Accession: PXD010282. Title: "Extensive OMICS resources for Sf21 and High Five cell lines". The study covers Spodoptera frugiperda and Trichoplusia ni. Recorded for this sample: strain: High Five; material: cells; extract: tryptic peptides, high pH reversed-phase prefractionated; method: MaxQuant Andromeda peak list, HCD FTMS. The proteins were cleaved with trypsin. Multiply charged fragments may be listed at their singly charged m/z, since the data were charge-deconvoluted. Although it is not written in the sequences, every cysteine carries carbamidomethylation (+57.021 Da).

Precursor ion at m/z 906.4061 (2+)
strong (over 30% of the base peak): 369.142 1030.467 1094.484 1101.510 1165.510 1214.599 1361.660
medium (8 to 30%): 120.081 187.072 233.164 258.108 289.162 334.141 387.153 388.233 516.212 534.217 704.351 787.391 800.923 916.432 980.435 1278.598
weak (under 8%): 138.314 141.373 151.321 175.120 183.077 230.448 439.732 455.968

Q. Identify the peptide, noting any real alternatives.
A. EAGEFLANEM[Oxidation]GQMVNR - 98%

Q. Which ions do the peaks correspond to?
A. y1 +R (175.120) | y2 +N (289.162) | y3 +V (388.233) | y6 +GQM (704.351) | y8 +EM[Oxidation] (980.435) | y9 +N (1094.484) | y10 +A (1165.510) | y11 +L (1278.598) | b3 +EAG (258.108) | b4 +E (387.153) | b5 +F (534.217) | y7-CH4SO (787.391) | y8-CH4SO (916.432) | y10-CH4SO (1101.510) | y11-CH4SO (1214.599) | y12-CH4SO (1361.660) | b2-H2O (183.077) | b4-H2O (369.142) | b5-H2O (516.212) | internal GE (187.072) | internal GEF (334.141) | Imm-F (120.081)

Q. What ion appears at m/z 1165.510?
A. The ion at m/z 1165.510 is y10, corresponding to the last 10 residues (ANEMGQMVNR), charge 1+.

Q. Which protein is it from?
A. Glycerol-3-phosphate dehydrogenase (LOC113493170, A0A7E5VEY1, Trichoplusia ni), residues 604 to 619.